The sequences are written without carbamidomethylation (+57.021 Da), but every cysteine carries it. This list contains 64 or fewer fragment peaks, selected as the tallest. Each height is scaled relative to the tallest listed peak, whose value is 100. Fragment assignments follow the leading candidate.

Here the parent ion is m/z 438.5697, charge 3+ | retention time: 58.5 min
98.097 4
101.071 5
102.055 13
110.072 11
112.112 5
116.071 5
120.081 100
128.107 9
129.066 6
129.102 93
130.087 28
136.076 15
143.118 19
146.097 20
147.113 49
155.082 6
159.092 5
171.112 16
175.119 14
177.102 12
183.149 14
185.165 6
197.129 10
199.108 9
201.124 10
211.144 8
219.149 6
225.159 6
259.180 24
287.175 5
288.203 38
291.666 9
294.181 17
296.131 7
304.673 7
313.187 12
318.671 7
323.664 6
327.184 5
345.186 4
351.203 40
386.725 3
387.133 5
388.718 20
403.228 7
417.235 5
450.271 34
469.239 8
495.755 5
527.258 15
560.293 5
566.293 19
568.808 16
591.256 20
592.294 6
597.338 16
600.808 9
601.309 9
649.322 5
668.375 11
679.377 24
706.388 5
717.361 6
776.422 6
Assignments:
101.07,Imm-Q
102.06,Imm-E
120.08,Imm-F
129.10,y1-H2O
130.09,y1-NH3
147.11,y1
225.16,b2-NH3
294.18,y2
323.66,b5 2+
351.20,y3
417.24,p-CH4SO 3+
450.27,y4
568.81,y10-CH4SO 2+
592.29,y10-NH3 2+
597.34,y5
600.81,y10 2+
601.31,y10 2+ M+1
668.38,y6
717.36,b6
Proposed sequence: LKEQM(ox)AFVGFK
Estimated confidence: 99%
Elemental formula: C61H96N14O16S
Theoretical neutral mass: 1312.6849 Da
Mass error: +1.8 ppm
Matched intensity: 50%
Bond coverage: 7 of 10
From protein: Cell migration-inducing and hyaluronan-binding protein (CEMIP, Q8WUJ3)
Position in protein: 1318-1328
Measured neutral mass: 1312.687 Da
Order taken from the database: K2-M5

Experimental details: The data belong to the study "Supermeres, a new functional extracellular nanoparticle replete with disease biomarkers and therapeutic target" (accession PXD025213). The sample material stems from Homo sapiens. Proteolysis was carried out with trypsin. The spectra come from Q Exactive Plus, and fragmentation was by HCD.